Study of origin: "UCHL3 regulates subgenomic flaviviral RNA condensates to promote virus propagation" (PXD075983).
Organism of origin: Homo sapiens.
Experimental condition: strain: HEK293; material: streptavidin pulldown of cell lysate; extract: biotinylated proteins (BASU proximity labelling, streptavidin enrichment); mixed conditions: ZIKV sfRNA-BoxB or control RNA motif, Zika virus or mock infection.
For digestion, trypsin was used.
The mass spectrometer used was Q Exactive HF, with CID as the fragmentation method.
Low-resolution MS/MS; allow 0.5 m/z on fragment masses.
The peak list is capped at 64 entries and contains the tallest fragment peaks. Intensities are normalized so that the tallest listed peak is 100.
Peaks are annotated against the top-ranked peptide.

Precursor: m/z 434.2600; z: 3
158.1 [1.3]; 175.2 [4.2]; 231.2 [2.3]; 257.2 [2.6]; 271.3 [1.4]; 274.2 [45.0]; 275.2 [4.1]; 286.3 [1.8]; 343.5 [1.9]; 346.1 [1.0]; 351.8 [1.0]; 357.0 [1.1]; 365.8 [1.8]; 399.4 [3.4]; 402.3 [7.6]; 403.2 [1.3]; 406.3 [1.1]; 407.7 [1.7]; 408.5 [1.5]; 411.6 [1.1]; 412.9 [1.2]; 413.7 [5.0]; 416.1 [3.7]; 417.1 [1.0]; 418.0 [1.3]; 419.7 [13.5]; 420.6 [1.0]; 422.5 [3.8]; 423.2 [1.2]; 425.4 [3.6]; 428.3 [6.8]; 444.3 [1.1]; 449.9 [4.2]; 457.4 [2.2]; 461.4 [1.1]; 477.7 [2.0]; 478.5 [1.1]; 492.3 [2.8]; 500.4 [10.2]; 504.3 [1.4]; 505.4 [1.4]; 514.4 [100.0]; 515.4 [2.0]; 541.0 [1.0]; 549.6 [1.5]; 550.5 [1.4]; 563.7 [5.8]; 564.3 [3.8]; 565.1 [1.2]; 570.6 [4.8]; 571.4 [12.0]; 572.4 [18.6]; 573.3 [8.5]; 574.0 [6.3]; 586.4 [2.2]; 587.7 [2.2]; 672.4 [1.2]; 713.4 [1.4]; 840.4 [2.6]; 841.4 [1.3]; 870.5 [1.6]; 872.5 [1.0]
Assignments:
175.2 y1
231.2 b1 2+
257.2 y2-NH3
274.2 y2
449.9 b6 2+
514.4 b7 2+
571.4 y5
840.4 y8
841.4 y8 13C
Suggested sequence: [+304.2071]-RPATPAEVR
Assignment confidence: 99%
Modifications: a TMTpro tag on the N-terminus | Calculated monoisotopic mass: 1299.7584 Da | Mass error: -0.2 ppm | Intensity explained: 52% | Bond coverage: 5 of 8 | From protein: SH2 domain-containing adapter protein B (SHB, Q15464) | Organism: Homo sapiens | Measured neutral mass: 1299.758 Da | Order taken from the database: P2-T4, P5-A6